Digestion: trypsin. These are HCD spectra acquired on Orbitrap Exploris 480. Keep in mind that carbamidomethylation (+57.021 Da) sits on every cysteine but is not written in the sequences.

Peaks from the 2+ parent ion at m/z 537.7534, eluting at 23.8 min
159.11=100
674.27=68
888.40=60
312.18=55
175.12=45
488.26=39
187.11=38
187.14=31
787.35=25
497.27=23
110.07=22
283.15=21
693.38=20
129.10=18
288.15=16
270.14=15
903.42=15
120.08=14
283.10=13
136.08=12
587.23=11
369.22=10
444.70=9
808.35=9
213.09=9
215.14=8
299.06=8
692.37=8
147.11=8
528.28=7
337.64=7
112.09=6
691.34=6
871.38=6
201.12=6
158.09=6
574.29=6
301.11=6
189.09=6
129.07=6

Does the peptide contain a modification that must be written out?
None to report.

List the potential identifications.
1. SVTLSCDHR [near certain, 99%]

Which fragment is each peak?
ion	m/z
immonium H	110.07
immonium R-NH3	112.09
y1-NH3	158.09
a2	159.11
y1	175.12
b2	187.11
int TL-CO	187.14
int VT	201.12
int TL	215.14
b3-H2O	270.14
b3	288.15
y2	312.18
y5++	337.64
y7++	444.70
y4	587.23
y5	674.27
y6	787.35
y7-NH3	871.38
y7	888.40